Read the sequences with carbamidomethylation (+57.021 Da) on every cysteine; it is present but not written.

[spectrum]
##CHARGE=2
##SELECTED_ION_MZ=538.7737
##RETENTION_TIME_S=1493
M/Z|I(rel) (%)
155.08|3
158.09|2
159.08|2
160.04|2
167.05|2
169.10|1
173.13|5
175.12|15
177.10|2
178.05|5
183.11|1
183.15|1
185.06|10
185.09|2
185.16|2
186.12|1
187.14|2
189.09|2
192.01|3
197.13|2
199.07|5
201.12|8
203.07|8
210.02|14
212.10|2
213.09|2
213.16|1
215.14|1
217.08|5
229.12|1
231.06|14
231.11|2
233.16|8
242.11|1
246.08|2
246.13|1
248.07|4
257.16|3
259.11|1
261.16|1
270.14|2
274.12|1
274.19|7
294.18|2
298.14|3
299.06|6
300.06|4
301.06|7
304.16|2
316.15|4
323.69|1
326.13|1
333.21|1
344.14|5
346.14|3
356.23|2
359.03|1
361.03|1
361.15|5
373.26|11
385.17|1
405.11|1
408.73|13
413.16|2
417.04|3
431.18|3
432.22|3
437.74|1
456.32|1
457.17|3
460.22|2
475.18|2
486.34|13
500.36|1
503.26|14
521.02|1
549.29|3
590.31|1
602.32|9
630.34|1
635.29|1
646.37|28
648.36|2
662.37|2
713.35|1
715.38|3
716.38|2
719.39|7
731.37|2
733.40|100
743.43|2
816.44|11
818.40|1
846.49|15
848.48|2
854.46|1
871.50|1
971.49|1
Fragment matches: {"175.12": "y1 +R", "274.19": "y2 +V", "373.26": "y3 +V", "486.34": "y4 +I", "646.37": "y5 +C", "323.69": "y5^2", "733.40": "y6 +S", "846.49": "y7 +I", "231.06": "b2 +DD", "344.14": "b3 +I", "431.18": "b4 +S", "158.09": "y1-NH3", "257.16": "y2-NH3", "356.23": "y3-NH3", "715.38": "y6-H2O", "716.38": "y6-NH3", "326.13": "b3-H2O", "413.16": "b4-H2O", "203.07": "a2", "316.15": "a3", "173.13": "int IS-CO", "183.11": "int IS-H2O", "185.16": "int IV-CO", "201.12": "int IS", "213.16": "int IV", "229.12": "int DI", "246.13": "int CI-CO", "248.07": "int SC", "274.12": "int CI", "361.15": "int ISC", "460.22": "int SCIV"}
Top candidate: DDISCIVVR, firm, 99%
Molecular formula: C44H77N13O16S; Monoisotopic mass: 1075.5332 Da; Precursor mass error: -0.3 ppm; Matched intensity: 56%; Cleavages seen: 7 of 8; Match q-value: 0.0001; Observed mass: 1075.533 Da; Stretches of unproven order: none

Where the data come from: Sample organism: Nicotiana benthamiana. Conditions of this sample: material: leaf; treatment: biotin labelling; extract: streptavidin enrichment of biotinylated proteins. The protein sample was treated with trypsin for digestion. MS2 spectra: HCD, acquired on Q Exactive.